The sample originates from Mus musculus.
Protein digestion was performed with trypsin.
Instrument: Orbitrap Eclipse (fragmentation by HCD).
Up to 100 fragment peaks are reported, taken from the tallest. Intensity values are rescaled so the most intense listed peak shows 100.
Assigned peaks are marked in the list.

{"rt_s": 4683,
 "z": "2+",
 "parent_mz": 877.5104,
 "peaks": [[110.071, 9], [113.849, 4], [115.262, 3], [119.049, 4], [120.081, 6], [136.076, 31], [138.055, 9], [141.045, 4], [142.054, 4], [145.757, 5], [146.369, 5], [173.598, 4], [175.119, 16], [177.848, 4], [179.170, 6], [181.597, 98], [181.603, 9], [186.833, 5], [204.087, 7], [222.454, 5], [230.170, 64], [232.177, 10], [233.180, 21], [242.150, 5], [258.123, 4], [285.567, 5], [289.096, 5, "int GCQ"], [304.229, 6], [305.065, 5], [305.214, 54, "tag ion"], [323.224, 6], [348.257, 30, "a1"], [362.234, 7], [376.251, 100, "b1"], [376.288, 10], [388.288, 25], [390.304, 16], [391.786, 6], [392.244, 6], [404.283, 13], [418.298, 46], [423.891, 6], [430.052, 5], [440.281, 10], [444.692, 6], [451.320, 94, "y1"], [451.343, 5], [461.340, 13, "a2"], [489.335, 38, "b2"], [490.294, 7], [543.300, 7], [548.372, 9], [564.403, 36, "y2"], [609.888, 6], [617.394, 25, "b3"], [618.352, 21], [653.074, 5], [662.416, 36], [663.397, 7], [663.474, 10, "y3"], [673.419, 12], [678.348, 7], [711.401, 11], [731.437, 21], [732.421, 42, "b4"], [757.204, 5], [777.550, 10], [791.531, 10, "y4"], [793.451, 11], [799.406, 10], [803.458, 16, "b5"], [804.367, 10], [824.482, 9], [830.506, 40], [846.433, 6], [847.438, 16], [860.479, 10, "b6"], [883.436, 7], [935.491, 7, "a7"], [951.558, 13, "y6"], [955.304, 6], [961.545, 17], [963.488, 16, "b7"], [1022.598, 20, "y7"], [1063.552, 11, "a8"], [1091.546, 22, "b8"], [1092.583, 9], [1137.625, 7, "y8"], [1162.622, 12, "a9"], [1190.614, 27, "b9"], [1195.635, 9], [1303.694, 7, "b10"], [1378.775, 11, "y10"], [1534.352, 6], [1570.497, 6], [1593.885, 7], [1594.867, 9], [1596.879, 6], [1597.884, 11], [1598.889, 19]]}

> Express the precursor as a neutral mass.
M = (m/z − 1.00728) × 2 = 1753.006 Da.

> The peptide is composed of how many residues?
Peptide length = 11 residues.

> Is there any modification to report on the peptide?
Yes, the peptide is modified: a TMTpro tag on the N-terminus and a TMTpro tag on K11.

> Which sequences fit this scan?
[+304.2071]-AIQDAGCQVLK[+304.2071]
Reliability: 0.99
Other contenders: none found

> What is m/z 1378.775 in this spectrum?
m/z 1378.775: y10, the last 10 residues (IQDAGCQVLK), charge 1+.